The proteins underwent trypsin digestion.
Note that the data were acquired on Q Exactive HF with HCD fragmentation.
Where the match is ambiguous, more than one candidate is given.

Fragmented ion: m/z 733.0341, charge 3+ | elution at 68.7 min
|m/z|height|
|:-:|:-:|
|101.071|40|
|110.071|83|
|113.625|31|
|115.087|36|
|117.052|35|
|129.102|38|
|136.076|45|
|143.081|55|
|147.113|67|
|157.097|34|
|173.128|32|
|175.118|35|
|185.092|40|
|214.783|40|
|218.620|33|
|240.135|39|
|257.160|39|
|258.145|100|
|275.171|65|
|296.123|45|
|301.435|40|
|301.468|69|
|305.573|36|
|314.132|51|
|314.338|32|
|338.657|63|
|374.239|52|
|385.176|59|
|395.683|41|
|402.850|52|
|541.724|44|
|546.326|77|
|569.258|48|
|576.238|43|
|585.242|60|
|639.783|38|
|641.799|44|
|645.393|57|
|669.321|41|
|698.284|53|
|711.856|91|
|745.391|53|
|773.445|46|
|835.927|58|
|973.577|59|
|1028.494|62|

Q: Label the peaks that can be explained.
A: 258.145 -> y2-NH3, 110.071 -> Imm-H, 546.326 -> y5, 147.113 -> y1, 275.171 -> y2, 973.577 -> y9, 835.927 -> y15(2+), 645.393 -> y6, 143.081 -> b2, 698.284 -> int. PGHNYE, 374.239 -> y3, 314.132 -> int. PSE, 773.445 -> y7, 296.123 -> int. PSE-H2O, 136.076 -> Imm-Y, 101.071 -> Imm-Q, 240.135 -> b3, 257.160 -> y2-H2O, 129.102 -> y1-H2O, 115.087 -> a2

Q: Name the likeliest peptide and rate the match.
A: AAPSEAPGHNYESLQVTAVQK
Conf.: secure

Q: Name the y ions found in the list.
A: y1, y2, y3, y5, y6, y7, y9 and y15.

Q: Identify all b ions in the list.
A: b2 and b3.